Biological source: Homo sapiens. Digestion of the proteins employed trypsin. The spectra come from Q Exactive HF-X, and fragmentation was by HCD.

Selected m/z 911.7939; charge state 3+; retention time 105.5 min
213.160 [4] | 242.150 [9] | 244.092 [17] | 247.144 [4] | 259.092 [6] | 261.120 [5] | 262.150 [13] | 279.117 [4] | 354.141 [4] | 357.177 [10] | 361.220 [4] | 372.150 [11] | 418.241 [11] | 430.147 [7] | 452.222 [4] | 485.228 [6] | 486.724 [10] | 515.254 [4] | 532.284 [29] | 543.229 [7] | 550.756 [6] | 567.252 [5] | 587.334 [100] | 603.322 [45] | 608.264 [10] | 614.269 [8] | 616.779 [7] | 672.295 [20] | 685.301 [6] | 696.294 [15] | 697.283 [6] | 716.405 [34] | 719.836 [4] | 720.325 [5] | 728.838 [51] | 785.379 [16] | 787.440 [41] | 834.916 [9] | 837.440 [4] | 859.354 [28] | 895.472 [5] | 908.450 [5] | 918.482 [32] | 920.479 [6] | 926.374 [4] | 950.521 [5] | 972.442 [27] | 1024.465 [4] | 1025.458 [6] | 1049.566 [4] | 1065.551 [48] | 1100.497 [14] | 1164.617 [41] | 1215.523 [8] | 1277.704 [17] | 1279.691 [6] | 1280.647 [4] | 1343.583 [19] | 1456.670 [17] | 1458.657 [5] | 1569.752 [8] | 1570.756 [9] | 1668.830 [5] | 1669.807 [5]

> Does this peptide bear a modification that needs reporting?
None.

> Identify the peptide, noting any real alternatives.
1. HGGTVDEYLQDQLIVFMALANGVSR (99%)

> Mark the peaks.
internal-IV at 213.160 | internal-LQ at 242.150 | internal-QD at 244.092 | internal-VF at 247.144 | y2 at 262.150 | internal-FM at 279.117 | internal-LQD at 357.177 | y3 at 361.220 | internal-QDQ at 372.150 | y4 at 418.241 | b5 at 452.222 | b9^2 at 486.724 | y5-NH3 at 515.254 | y5 at 532.284 | b10^2 at 550.756 | b6 at 567.252 | y6 at 603.322 | b11^2 at 608.264 | b12^2 at 672.295 | b7 at 696.294 | y7 at 716.405 | b13-H2O^2 at 719.836 | b13-NH3^2 at 720.325 | b13^2 at 728.838 | b14^2 at 785.379 | y8 at 787.440 | b15^2 at 834.916 | b8 at 859.354 | b16^2 at 908.450 | y9 at 918.482 | b9 at 972.442 | y10 at 1065.551 | b10 at 1100.497 | y11 at 1164.617 | b11 at 1215.523 | y12 at 1277.704 | b12 at 1343.583 | b13 at 1456.670 | b14 at 1569.752 | b14 iso1 at 1570.756 | b15 at 1668.830

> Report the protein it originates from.
RNA 3'-terminal phosphate cyclase (RTCA, O00442), residues 287 to 311.

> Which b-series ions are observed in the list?
b5, b6, b7, b8, b9, b10, b11, b12, b13, b14, b15 and b16.

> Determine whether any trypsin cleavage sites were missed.
It has none.